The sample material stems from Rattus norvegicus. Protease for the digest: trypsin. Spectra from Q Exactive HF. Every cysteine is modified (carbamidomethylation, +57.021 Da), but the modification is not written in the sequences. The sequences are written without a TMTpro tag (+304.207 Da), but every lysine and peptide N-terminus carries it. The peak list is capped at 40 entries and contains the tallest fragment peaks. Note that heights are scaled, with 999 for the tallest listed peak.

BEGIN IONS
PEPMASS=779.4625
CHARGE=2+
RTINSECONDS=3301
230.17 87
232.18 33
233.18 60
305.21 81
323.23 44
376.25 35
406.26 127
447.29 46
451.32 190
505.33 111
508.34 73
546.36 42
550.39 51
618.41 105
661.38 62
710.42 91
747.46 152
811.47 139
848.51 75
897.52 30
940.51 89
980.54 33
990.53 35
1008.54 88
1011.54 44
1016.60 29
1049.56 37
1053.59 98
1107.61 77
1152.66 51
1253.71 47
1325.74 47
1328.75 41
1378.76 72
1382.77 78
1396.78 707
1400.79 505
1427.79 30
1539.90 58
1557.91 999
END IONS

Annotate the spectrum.
y1 +K 451.32; y2 +V 550.39; y3 +C 710.42; y4 +T 811.47; y5 +E 940.51; y6 +L 1053.59; y7 +V 1152.66; b1 +T 406.26; b2 +V 505.33; b3 +L 618.41; b4 +E 747.46; b5 +T 848.51; b6 +C 1008.54; b7 +V 1107.61; b6-H2O 990.53; a6 980.54; precursor 1557.91; cleaved tag 305.21

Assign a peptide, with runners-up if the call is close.
TVLETCVK
Match probability: 99%

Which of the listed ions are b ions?
b1, b2, b3, b4, b5, b6 and b7.

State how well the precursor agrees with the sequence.
The deviation from the calculated m/z of 779.4619 is +0.7 ppm.